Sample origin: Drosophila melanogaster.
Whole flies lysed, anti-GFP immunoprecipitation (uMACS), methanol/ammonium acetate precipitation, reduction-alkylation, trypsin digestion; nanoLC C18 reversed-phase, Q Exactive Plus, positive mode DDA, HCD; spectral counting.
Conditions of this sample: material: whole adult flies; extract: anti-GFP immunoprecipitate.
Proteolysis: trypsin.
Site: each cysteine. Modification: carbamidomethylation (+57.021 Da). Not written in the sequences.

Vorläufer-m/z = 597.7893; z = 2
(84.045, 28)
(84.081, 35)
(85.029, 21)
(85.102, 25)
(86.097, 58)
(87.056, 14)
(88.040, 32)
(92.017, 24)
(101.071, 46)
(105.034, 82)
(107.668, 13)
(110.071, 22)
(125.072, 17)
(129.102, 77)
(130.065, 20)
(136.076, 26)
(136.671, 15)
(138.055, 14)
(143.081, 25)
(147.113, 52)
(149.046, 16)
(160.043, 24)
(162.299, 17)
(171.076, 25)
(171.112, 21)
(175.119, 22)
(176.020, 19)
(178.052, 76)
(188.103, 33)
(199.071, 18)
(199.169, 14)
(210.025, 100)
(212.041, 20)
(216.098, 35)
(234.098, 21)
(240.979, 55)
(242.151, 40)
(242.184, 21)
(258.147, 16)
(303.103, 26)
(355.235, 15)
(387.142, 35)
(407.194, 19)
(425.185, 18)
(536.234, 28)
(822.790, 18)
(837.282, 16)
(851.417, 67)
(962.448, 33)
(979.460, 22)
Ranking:
* NTQTTLEMEK	98%
PTMs: none
Elemental formula: C48H83N13O20S
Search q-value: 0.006
What each peak is: 129.102 y1-H2O | 851.417 y7 | 86.097 imm. L/I | 147.113 y1 | 101.071 imm. Q | 216.098 b2 | 84.081 imm. K-NH3 | 188.103 a2 | 962.448 y8-NH3 | 536.234 y4 | 84.045 imm. E-H2O | 979.460 y8 | 407.194 y3 | 199.071 b2-NH3 | 258.147 y2-H2O | 87.056 a1